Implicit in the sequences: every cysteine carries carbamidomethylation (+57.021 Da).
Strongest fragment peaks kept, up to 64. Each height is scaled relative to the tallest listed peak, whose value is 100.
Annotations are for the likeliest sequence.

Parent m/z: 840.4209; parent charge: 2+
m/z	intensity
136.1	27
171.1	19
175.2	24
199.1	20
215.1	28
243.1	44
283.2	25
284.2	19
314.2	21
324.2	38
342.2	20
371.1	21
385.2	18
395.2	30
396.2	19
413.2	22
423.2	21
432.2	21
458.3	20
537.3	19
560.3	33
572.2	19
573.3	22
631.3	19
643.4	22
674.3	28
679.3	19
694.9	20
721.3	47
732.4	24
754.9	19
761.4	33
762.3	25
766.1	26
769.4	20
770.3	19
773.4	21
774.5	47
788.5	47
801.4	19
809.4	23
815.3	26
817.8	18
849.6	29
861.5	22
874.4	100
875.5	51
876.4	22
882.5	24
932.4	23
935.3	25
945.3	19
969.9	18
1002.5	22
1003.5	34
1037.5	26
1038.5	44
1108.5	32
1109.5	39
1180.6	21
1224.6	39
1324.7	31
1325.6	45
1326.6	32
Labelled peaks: {"175.2": "y1 +R", "560.3": "y5", "674.3": "y6 +N", "761.4": "y7 +S", "874.4": "y8 +L", "1037.5": "y9 +Y", "1108.5": "y10 +A", "1324.7": "y12 +TD", "243.1": "b3 +GAN", "572.2": "b6 +LTD", "643.4": "b7 +A", "215.1": "a3", "136.1": "imm(Y)", "875.5": "y8+i"}
Proposed peptide: GANLTDAYLSNANLSR, 0.99
Elemental formula: C70H114N22O26; Calculated monoisotopic mass: 1678.8275 Da; Precursor mass error: -0.1 ppm; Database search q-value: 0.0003

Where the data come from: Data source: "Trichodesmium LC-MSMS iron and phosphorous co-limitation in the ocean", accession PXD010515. The sample derives from Trichodesmium erythraeum IMS101. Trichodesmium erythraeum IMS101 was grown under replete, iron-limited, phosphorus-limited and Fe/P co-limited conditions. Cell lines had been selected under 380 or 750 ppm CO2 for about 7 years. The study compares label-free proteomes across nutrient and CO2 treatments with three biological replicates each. Conditions of this sample: strain: IMS101. Cleavage enzyme: trypsin. Which instrument? Orbitrap Fusion. Low-resolution MS/MS; allow 0.5 m/z on fragment masses.